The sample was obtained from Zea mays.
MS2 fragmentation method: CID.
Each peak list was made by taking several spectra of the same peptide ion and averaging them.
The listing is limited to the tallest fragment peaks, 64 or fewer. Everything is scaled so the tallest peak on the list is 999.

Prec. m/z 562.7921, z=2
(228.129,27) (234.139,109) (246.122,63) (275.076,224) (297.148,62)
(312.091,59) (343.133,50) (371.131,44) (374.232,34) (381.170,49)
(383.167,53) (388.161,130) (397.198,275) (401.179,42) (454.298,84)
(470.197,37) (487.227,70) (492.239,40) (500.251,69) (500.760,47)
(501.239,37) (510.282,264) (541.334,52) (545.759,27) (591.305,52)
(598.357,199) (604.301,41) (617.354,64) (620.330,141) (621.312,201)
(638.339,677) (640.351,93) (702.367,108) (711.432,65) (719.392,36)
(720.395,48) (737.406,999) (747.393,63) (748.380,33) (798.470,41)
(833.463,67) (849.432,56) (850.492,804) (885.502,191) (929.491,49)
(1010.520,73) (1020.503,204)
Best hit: NC(cam)LVQLYSK
Certainty: 0.99
Alternatives: none found
Modifications: carbamidomethylation on C2
Calculated mass: 1123.5696 Da
Explained intensity: 70%
Bond coverage: 7 of 8
Residues the ladder does not order: S8-K9
Fragment annotation:
737.41 y6
850.49 y7
638.34 y5
397.20 y3
510.28 y4
275.08 b2
621.31 y5-NH3
620.33 y5-H2O
388.16 b3
234.14 y2
454.30 internal LVQL
1010.52 y8
487.23 b4
833.46 y7-NH3
720.40 y6-NH3
371.13 b3-NH3
492.24 internal QLYS
501.24 internal C(cam)LVQ
470.20 b4-NH3
719.39 y6-H2O
228.13 internal VQ